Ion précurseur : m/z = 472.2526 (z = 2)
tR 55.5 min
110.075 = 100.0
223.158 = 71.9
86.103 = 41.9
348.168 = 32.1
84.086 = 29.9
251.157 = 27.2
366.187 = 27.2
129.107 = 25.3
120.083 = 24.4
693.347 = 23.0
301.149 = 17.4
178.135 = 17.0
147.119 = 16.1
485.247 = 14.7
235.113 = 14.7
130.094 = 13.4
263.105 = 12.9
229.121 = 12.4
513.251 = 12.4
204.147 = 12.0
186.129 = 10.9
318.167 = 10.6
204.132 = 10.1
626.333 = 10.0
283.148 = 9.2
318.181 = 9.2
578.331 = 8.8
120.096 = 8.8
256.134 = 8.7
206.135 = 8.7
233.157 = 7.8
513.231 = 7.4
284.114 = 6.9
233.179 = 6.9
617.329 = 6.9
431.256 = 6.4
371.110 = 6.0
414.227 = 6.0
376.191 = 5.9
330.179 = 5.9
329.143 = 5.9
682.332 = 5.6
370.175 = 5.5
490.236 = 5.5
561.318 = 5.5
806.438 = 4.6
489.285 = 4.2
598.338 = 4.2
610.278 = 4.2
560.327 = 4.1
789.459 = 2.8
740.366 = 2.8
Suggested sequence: HIDFINGK
Certainty: almost certain
Mods: none
Calculated monoisotopic mass: 942.4923 Da
Error: -1.8 ppm
Explained intensity: 33%
Cleavages seen: 6 of 7
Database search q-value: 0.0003
Measured neutral mass: 942.491 Da
Order taken from the database: G7-K8
Peak labels:
ion	m/z
y(2)	204.132
y(3)	318.181
y(4)	431.256
y(5)	578.331
y(6)	693.347
y(7)	806.438
b(4)	513.251
b(5)	626.333
b(6)	740.366
y(3)-NH3	301.149
y(4)-NH3	414.227
b(3)-H2O	348.168
a(2)	223.158
a(4)	485.247
imm(F)	120.083

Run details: Conditions of this sample: organism: Helicobacter pylori. Peptides were produced with trypsin as the protease.